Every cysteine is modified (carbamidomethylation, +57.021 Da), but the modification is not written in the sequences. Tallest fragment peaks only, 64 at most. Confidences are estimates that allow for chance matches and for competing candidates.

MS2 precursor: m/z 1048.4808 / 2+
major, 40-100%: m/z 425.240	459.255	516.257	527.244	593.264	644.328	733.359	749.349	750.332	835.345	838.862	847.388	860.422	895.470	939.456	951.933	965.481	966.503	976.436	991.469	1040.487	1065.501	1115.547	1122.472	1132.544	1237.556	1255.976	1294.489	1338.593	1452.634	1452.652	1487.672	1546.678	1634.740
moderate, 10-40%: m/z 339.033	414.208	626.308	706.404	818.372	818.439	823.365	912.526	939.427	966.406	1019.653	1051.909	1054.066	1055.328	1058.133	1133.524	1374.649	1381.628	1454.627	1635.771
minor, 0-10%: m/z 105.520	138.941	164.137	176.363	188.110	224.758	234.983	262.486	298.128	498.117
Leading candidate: DSTVLQNTDGKNTEEW(diox)AR
Assignment confidence: 85%
Lower-ranked matches: none close
Intensity explained: 23%; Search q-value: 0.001; Protein: Lactotransferrin (Ltf, P08071); Protein positions: 563-580; Species: Mus musculus; Order not fixed by the main ion series: D1-V4, D9-G10, K11-N12, E15-R18
Matched peaks: [(593.264, "y4"), (823.365, "y6"), (1065.501, "y8"), (1237.556, "y10"), (1338.593, "y11"), (1452.634, "y12"), (847.388, "y14^2"), (516.257, "b5"), (644.328, "b6"), (1374.649, "b13"), (626.308, "b6-18")]

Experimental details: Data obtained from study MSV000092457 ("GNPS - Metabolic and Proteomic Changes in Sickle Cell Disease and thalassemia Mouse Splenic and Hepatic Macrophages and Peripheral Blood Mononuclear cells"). Species of origin: Mus musculus. The sample was digested using trypsin. The instrument in this experiment was timsTOF Pro 2.